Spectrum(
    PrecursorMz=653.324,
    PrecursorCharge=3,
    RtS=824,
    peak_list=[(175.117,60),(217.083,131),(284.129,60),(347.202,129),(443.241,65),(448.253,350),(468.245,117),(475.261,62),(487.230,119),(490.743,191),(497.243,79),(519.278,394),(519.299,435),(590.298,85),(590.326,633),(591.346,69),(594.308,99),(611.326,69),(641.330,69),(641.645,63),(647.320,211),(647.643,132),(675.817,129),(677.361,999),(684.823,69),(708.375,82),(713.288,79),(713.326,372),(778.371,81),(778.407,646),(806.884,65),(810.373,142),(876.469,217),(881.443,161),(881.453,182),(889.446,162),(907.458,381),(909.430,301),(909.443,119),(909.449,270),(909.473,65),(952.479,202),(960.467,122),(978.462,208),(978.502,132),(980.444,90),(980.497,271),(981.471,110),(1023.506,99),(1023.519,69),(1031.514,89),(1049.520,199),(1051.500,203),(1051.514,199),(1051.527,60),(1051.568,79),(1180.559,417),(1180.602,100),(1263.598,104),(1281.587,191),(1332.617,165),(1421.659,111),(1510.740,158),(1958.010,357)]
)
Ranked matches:
1. SENRPEPVAAETSAATTAR (almost certain)
PTMs: none
Formula: C79H132N26O32
Backbone bonds with an ion: 14 of 18
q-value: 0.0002
Order not shown by the fragments: S1-E2, N3-R4, P5-E6, T17-A18
Assigned peaks: y1 at 175.117 | b2 at 217.083 | b5-NH3(2+) at 284.129 | y3 at 347.202 | y4 at 448.253 | int. PVAAE at 468.245 | b4 at 487.230 | b9(2+) at 490.743 | int. ENRP at 497.243 | y5 at 519.278 | y6 at 590.326 | prec-H2O(3+) at 647.320 | prec-NH3(3+) at 647.643 | b13-H2O(2+) at 675.817 | y7 at 677.361 | b13(2+) at 684.823 | b6 at 713.326 | y8 at 778.407 | b7 at 810.373 | a8 at 881.443 | y9-H2O at 889.446 | y9 at 907.458 | b8 at 909.443 | a9 at 952.479 | y10-H2O at 960.467 | y10 at 978.502 | b9 at 980.497 | a10 at 1023.519 | y11-H2O at 1031.514 | y11 at 1049.520 | b10 at 1051.514 | b11 at 1180.559 | b12-H2O at 1263.598 | b12 at 1281.587 | b14-H2O at 1421.659 | b15 at 1510.740

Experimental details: Sample conditions: organism: Mycobacterium bovis BCG; medium: Sauton medium; extract: SDS-PAGE gel band, in-gel trypsin digest. The sample was digested using trypsin. The measurements were made on TripleTOF 5600.